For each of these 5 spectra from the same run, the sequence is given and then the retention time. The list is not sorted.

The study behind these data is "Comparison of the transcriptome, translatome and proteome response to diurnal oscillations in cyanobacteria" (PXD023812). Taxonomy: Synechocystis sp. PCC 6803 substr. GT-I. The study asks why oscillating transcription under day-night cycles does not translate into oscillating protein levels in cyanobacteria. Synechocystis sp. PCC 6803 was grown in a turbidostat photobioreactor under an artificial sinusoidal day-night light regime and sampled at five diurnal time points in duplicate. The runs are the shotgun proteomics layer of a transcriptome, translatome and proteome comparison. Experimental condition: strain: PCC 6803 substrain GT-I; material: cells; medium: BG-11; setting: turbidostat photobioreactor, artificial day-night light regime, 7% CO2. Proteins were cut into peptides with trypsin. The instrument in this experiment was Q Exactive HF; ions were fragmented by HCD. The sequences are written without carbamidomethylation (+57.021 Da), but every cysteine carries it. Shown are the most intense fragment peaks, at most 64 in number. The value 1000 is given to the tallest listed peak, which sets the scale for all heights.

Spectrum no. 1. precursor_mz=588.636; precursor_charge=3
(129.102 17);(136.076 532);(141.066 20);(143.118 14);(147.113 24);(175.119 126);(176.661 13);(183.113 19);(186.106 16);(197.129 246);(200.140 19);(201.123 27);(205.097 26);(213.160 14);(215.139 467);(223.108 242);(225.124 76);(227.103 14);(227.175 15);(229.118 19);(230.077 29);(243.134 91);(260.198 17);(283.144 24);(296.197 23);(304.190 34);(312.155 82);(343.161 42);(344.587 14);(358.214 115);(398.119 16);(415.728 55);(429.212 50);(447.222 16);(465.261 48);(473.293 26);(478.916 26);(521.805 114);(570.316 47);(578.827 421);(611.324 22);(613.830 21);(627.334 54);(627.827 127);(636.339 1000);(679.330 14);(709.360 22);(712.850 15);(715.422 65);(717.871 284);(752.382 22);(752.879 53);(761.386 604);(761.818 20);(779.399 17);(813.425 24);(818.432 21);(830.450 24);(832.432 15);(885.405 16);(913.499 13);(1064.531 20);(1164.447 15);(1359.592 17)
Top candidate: ELSYN[Deamidated]NLVDLEAARR
ID confidence: 98%
Ion assignments: 175.119 [y1], 473.293 [y4], 715.422 [y6], 358.214 [y6^2], 830.450 [y7], 415.728 [y7^2], 465.261 [y8^2], 521.805 [y9^2], 578.827 [y10^2], 636.339 [y11^2], 717.871 [y12^2], 478.916 [y12^3], 761.386 [y13^2], 243.134 [b2], 813.425 [y7-17], 570.316 [y10-17^2], 627.334 [y11-18^2], 627.827 [y11-17^2], 709.360 [y12-17^2], 752.382 [y13-18^2], 752.879 [y13-17^2], 225.124 [b2-18], 312.155 [b3-18], 215.139 [a2], 183.113 [int LS-18], 201.123 [int LS], 213.160 [int LV], 229.118 [int DL], 230.077 [int N[Deamidated]N], 343.161 [int N[Deamidated]NL], 136.076 [immonium Y]
tR = 42.3 min

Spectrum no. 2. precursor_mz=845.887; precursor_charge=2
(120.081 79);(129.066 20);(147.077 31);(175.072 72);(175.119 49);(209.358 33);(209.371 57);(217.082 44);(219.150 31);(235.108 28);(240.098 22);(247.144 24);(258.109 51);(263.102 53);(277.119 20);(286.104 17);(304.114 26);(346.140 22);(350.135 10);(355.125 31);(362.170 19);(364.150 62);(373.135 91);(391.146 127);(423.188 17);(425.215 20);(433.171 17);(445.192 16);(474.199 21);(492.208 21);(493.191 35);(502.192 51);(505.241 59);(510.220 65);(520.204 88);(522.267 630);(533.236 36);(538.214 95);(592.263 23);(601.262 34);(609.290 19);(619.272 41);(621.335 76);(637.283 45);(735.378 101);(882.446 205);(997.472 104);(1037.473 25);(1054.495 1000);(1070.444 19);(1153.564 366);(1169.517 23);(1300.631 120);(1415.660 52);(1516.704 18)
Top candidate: SSTDFVGDFNVPSYR
ID confidence: 99%
Ion assignments: 175.119 [y1], 425.215 [y3], 522.267 [y4], 621.335 [y5], 735.378 [y6], 882.446 [y7], 997.472 [y8], 1054.495 [y9], 1153.564 [y10], 1300.631 [y11], 1415.660 [y12], 1516.704 [y13], 175.072 [b2], 391.146 [b4], 538.214 [b5], 637.283 [b6], 1070.444 [b10], 1169.517 [b11], 505.241 [y4-17], 1037.473 [y9-17], 258.109 [b3-18], 373.135 [b4-18], 520.204 [b5-18], 619.272 [b6-18], 147.077 [a2], 510.220 [a5], 609.290 [a6], 217.082 [int TD], 219.150 [int FV-28], 235.108 [int DF-28], 247.144 [int FV], 263.102 [int DF], 286.104 [int STD-18], 304.114 [int STD], 346.140 [int TDF-18], 362.170 [int DFV], 364.150 [int TDF], 120.081 [immonium F]
tR = 49.3 min

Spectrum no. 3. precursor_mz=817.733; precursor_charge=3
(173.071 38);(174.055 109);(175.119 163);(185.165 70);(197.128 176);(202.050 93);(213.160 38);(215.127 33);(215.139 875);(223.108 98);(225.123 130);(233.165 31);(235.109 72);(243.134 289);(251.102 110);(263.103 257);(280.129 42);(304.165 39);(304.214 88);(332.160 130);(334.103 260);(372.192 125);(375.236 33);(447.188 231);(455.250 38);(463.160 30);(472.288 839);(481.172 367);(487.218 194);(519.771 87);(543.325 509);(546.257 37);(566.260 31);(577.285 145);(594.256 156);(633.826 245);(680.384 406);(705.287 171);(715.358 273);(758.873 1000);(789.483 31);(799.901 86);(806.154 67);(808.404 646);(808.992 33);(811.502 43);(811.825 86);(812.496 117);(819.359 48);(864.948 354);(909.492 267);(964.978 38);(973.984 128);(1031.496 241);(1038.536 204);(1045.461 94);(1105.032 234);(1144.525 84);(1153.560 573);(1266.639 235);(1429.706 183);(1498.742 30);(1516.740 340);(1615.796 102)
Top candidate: ELFDW[Dioxidation]LVSYIDETQHAPSIR
ID confidence: 90%
Ion assignments: 175.119 [y1], 375.236 [y3], 472.288 [y4], 543.325 [y5], 680.384 [y6], 909.492 [y8], 455.250 [y8^2], 1038.536 [y9], 519.771 [y9^2], 1153.560 [y10], 577.285 [y10^2], 1266.639 [y11], 633.826 [y11^2], 1429.706 [y12], 715.358 [y12^2], 1516.740 [y13], 758.873 [y13^2], 1615.796 [y14], 808.404 [y14^2], 864.948 [y15^2], 973.984 [y16^2], 1031.496 [y17^2], 1105.032 [y18^2], 243.134 [b2], 1498.742 [y13-18], 799.901 [y14-17^2], 964.978 [y16-18^2], 225.123 [b2-18], 372.192 [b3-18], 487.218 [b4-18], 705.287 [b5-18], 215.139 [a2], 185.165 [int LV-28], 213.160 [int LV], 223.108 [int SY-28], 235.109 [int FD-28], 251.102 [int SY], 263.103 [int FD], 304.165 [int W[Dioxidation]L-28], 332.160 [int W[Dioxidation]L], 334.103 [int DW[Dioxidation]], 447.188 [int DW[Dioxidation]L], 481.172 [int FDW[Dioxidation]], 546.257 [int DW[Dioxidation]LV], 594.256 [int LFDW[Dioxidation]]
tR = 66.9 min

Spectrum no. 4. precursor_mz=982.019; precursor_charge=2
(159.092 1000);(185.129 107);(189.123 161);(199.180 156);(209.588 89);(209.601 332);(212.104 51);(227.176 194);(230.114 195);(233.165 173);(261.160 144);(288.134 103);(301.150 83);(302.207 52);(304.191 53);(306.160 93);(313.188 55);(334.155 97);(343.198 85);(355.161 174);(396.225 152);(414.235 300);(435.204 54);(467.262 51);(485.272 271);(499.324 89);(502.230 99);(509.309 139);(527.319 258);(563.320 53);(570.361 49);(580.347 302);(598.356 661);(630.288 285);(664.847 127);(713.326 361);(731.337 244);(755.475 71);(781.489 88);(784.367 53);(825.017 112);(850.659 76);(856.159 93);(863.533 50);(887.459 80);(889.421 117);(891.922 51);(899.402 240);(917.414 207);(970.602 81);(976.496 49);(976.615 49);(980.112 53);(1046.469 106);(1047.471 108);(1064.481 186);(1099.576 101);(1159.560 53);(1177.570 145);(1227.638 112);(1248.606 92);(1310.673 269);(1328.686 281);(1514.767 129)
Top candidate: LATQLAPEQFQTWFILG
ID confidence: 98%
Ion assignments: 189.123 [y2], 302.207 [y3], 185.129 [b2], 414.235 [b4], 527.319 [b5], 598.356 [b6], 1099.576 [b10], 1227.638 [b11], 1328.686 [b12], 1514.767 [b13], 396.225 [b4-18], 509.309 [b5-18], 580.347 [b6-18], 1310.673 [b12-18], 499.324 [a5], 570.361 [a6], 199.180 [int IL-28], 212.104 [int TQ-18], 227.176 [int IL], 230.114 [int TQ], 233.165 [int FI-28], 261.160 [int FI], 288.134 [int TW], 301.150 [int ATQ], 306.160 [int WF-28], 313.188 [int QLA], 334.155 [int WF], 343.198 [int TQL], 355.161 [int PEQ], 435.204 [int TWF], 502.230 [int PEQF], 630.288 [int PEQFQ], 731.337 [int PEQFQT], 159.092 [immonium W]
tR = 80.6 min

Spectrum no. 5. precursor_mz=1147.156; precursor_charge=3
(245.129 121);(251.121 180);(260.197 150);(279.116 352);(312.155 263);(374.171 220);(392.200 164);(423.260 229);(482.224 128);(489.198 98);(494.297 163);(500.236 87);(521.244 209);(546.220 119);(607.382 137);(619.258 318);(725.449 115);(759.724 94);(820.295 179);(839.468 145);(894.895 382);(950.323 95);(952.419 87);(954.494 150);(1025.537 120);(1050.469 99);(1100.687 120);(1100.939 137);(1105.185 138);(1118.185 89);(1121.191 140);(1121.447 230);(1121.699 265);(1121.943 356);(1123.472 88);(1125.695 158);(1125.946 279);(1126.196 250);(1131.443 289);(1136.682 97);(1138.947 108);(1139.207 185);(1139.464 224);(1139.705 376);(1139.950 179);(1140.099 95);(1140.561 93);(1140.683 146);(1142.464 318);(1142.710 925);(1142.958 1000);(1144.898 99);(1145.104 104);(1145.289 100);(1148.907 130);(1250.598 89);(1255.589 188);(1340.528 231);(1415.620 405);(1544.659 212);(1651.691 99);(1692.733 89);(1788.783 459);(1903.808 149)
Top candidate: MFIEPEFGDNCPVDPFECS[Formyl]DADTMLAYLK
ID confidence: 90%
Ion assignments: 260.197 [y2], 423.260 [y3], 494.297 [y4], 607.382 [y5], 839.468 [y7], 954.494 [y8], 1025.537 [y9], 1140.561 [y10], 1255.589 [y11], 1415.620 [y12], 1544.659 [y13], 1788.783 [y15], 894.895 [y15^2], 1903.808 [y16], 1050.469 [y18^2], 279.116 [b2], 392.200 [b3], 521.244 [b4], 1340.528 [b11], 1651.691 [b14], 251.121 [a2], 312.155 [int PVD], 374.171 [int PEF], 489.198 [int DPFE], 546.220 [int PEFGD]
tR = 73.6 min